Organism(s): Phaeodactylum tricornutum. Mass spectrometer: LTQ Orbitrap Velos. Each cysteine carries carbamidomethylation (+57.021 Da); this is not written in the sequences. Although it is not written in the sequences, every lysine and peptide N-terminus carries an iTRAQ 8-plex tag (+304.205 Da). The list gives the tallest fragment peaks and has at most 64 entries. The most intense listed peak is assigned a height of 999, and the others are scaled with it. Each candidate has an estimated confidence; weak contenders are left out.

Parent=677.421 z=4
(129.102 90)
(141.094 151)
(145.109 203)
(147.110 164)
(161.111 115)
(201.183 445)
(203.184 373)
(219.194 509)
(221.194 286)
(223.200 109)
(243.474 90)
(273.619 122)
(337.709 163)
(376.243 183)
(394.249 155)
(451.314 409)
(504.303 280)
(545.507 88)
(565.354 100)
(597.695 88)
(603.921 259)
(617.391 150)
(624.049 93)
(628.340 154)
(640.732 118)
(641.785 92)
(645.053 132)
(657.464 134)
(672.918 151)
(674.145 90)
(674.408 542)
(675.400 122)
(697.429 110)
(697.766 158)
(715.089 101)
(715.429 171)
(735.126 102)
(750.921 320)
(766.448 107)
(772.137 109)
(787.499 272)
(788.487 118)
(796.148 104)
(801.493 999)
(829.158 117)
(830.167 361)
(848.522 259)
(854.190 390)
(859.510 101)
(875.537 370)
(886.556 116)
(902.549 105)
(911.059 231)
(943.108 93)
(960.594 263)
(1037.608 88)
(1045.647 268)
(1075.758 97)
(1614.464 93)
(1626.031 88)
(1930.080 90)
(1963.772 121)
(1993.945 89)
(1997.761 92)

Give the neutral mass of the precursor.
The expression (m/z − 1.00728) × 4 evaluates to 2705.655 Da.

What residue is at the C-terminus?
Lysine (K).

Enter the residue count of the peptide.
Its length is 18 residues.

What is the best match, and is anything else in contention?
  AQIGIVAGGGRTDKPLLK	99%

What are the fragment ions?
[(376.24, "b(1)"), (451.31, "y(1)"), (504.30, "b(2)"), (603.92, "y(5)^2"), (617.39, "b(3)"), (640.73, "y(13)^3"), (645.05, "b(14)^3"), (672.92, "parent-H2O^4"), (674.41, "b(4)"), (675.40, "b(4) iso1"), (697.43, "y(15)^3"), (697.77, "y(15)^3 iso1"), (715.09, "b(16)^3"), (715.43, "b(16)^3 iso1"), (735.13, "y(16)^3"), (750.92, "b(13)^2"), (787.50, "b(5)"), (875.54, "y(11)^2"), (886.56, "b(6)"), (902.55, "y(12)-NH3^2"), (911.06, "y(12)^2"), (960.59, "y(13)^2"), (1045.65, "y(15)^2")]

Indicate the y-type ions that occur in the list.
y1, y5, y11, y12, y13, y15 and y16.

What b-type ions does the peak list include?
b1, b2, b3, b4, b5, b6, b13, b14 and b16.